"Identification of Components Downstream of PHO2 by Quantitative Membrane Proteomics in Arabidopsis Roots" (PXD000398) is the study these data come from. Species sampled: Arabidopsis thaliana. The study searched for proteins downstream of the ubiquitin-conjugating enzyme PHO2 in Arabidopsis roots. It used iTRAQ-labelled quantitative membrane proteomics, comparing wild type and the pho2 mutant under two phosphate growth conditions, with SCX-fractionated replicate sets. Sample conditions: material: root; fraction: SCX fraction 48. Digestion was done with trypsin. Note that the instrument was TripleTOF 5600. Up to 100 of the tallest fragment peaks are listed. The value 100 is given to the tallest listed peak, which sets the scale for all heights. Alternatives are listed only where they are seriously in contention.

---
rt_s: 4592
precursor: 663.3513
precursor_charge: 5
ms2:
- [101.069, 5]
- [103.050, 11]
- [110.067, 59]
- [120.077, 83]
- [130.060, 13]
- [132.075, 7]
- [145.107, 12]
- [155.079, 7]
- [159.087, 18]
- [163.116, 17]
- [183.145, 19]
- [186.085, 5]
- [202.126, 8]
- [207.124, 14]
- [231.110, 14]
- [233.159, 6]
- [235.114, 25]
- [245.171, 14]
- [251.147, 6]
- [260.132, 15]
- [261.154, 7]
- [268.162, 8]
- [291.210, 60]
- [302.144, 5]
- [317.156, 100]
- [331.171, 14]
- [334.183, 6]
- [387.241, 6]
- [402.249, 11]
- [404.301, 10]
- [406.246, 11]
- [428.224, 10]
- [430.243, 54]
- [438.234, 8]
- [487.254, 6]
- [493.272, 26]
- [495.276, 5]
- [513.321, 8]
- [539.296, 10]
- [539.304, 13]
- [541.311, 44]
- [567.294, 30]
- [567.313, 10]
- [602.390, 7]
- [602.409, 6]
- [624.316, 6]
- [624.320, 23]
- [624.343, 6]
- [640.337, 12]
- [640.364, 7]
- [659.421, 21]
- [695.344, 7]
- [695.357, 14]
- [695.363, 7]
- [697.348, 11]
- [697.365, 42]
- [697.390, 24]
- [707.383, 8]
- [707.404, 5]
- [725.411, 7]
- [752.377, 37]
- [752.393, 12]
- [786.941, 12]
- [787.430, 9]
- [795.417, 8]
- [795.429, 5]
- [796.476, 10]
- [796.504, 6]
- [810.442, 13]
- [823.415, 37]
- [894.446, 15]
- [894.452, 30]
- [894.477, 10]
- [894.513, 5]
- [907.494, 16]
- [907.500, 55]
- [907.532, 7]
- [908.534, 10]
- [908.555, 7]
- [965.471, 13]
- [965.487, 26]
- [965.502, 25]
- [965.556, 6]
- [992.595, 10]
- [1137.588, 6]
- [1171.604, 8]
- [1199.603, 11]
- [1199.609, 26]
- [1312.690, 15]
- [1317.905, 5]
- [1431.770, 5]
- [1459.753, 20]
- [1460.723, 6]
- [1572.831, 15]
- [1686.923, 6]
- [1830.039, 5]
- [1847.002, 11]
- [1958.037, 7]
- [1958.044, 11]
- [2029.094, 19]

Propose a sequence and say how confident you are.
(itraq4)-GDIHGAGAAAPHLFLLSGQAFTEPIGFSDK(itraq4)
Chance of being right: 0.99

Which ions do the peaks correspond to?
  101.07 Q immonium
  186.09 internal-GQ
  251.15 internal-IH
  268.16 internal-PIG
  291.21 y1
  317.16 b2
  402.25 a3
  406.25 y2
  430.24 b3
  438.23 b13^3
  487.25 b14^3
  493.27 y3
  539.30 a4
  567.29 b4
  624.32 b5
  640.34 y4
  695.36 b6
  697.37 y5
  752.38 b7
  795.42 a8
  810.44 y6
  823.42 b8
  894.45 b9
  907.50 y7
  965.49 b10
  1137.59 y9
  1171.60 a12
  1199.60 b12
  1312.69 b13
  1459.75 b14
  1572.83 b15
  1958.04 b19
  2029.09 b20

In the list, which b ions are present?
b2, b3, b4, b5, b6, b7, b8, b9, b10, b12, b13, b14, b15, b19 and b20.

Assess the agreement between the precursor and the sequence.
Compared with the calculated m/z (663.3509), the error amounts to +0.6 ppm.

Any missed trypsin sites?
The peptide contains none.